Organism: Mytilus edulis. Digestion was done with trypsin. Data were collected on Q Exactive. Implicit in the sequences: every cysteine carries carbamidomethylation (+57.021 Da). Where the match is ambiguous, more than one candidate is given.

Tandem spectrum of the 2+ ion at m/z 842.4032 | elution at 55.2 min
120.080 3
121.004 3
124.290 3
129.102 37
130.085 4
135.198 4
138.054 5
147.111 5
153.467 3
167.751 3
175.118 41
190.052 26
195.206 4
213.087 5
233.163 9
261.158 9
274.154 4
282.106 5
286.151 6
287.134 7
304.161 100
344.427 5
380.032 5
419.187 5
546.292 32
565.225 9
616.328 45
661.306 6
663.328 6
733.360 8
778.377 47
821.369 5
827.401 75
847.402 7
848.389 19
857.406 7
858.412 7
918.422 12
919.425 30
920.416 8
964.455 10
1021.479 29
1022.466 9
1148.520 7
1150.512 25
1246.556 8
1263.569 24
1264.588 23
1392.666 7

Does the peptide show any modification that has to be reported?
No.

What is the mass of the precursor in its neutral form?
1682.792 Da [(m/z − 1.00728) × 2].

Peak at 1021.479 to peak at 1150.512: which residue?
Gap: 129.033 | Match: glutamate (E) | Residue mass: 129.043

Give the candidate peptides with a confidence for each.
KYELEGHPYFSSAR
Chance of being right: 90%

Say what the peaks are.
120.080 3 imm(F)
121.004 3 ?
124.290 3 ?
129.102 37 ?
130.085 4 ?
135.198 4 ?
138.054 5 ?
147.111 5 ?
153.467 3 ?
167.751 3 ?
175.118 41 y1
190.052 26 ?
195.206 4 ?
213.087 5 ?
233.163 9 ?
261.158 9 ?
274.154 4 b2-18
282.106 5 ?
286.151 6 ?
287.134 7 ?
304.161 100 ?
344.427 5 ?
380.032 5 ?
419.187 5 ?
546.292 32 ?
565.225 9 ?
616.328 45 ?
661.306 6 ?
663.328 6 b5
733.360 8 ?
778.377 47 ?
821.369 5 ?
827.401 75 y7
847.402 7 ?
848.389 19 ?
857.406 7 b7
858.412 7 b7 13C
918.422 12 ?
919.425 30 ?
920.416 8 ?
964.455 10 y8
1021.479 29 y9
1022.466 9 ?
1148.520 7 ?
1150.512 25 y10
1246.556 8 ?
1263.569 24 ?
1264.588 23 b10
1392.666 7 ?

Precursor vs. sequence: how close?
Referenced to the computed m/z of 842.4099, the error is -8.0 ppm.

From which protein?
E6.4.1.4B (MEDL_6467, A0A8S3QBH6), residues 220 to 233.